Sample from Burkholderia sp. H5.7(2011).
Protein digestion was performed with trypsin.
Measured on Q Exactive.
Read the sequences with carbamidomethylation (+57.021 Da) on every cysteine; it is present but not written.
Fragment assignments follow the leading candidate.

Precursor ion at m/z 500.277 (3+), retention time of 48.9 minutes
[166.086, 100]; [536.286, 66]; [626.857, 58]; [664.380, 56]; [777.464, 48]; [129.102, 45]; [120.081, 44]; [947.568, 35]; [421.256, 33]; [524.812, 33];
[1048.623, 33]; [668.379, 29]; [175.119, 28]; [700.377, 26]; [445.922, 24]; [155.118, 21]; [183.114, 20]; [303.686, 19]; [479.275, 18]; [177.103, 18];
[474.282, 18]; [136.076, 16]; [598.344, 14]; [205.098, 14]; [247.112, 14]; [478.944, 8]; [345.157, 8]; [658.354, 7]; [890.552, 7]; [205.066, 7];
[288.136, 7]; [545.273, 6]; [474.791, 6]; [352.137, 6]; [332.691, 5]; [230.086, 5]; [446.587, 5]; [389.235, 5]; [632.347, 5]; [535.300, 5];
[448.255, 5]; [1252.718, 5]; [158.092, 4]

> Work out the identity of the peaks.
- 536.286: y4
- 626.857: y11++
- 664.380: y5
- 777.464: y6
- 120.081: imm. F
- 947.568: y8
- 421.256: y3
- 524.812: y9++
- 1048.623: y9
- 668.379: y12-CH4SO++
- 175.119: y1
- 700.377: y12++
- 183.114: b2-CH4SO
- 177.103: internal GF-CO
- 474.282: y8++
- 598.344: y10++
- 205.098: internal GF
- 247.112: b2
- 478.944: precursor-CH4SO+++
- 658.354: b7-CH4SO
- 890.552: y7
- 205.066: internal M(ox)G
- 545.273: b6-CH4SO
- 332.691: y5++
- 389.235: y6++
- 1252.718: y11
- 158.092: y1-NH3

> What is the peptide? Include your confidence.
VM(ox)GFTGLLKDFVR, 0.99

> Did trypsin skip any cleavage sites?
1; cleavage was missed after K9.

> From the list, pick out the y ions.
y1, y3, y4, y5, y6, y7, y8, y9, y10, y11 and y12.